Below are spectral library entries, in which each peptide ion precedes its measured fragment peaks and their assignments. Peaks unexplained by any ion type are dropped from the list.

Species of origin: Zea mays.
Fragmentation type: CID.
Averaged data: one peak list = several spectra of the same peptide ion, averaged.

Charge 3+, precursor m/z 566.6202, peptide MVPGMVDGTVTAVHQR
286.119|229 [int PGM]
303.169|173 [y2]
440.230|190 [y3]
489.911|441 [y14+++]
500.208|251 [int PGMVD]
539.297|354 [y4]
591.806|161 [y11++]
610.333|490 [y5]
685.836|295 [y13++]
711.377|1000 [y6]
725.358|109 [y14-H2O++]
734.358|665 [y14++]
810.442|315 [y7]
968.513|256 [y9]
1083.541|404 [y10]
1182.613|167 [y11]
Est. probability: 99%

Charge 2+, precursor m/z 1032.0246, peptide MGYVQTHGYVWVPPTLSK
347.221|84 [y3]
451.202|47 [b4]
579.252|48 [b5]
642.370|1000 [y6]
662.291|53 [b6-H2O]
680.305|55 [b6]
741.432|102 [y7]
742.888|56 [y13++]
817.356|105 [b7]
874.376|31 [b8]
1023.514|128 [precursor-NH3++]
1026.596|33 [y9]
1037.453|47 [b9]
1118.514|55 [b10-H2O]
1136.504|54 [b10]
1246.684|117 [y11]
1421.642|65 [b12]
Est. probability: 99%

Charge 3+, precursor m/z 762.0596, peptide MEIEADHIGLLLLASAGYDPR
261.087|120 [b2]
272.167|484 [y2]
466.228|117 [y9-H2O++]
550.257|178 [y4]
555.257|162 [b10++]
588.321|57 [y11++]
607.276|714 [y5]
611.799|303 [b11++]
612.308|375 [b11++ M+1]
668.343|238 [b12++]
678.310|581 [y6]
724.888|62 [b13++]
725.384|102 [b13++ M+1]
725.894|154 [b13++ M+2]
760.404|147 [b14++]
765.341|1000 [y7]
794.901|125 [b15-H2O++]
818.364|81 [y8-H2O]
836.380|924 [y8]
939.402|129 [b8]
949.460|296 [y9]
996.437|130 [b9]
1012.537|123 [y19++]
1062.547|86 [y10]
1081.525|54 [a10]
1109.520|159 [b10]
1110.510|163 [b10 M+1]
1222.597|259 [b11]
1335.674|136 [b12]
Est. probability: 99%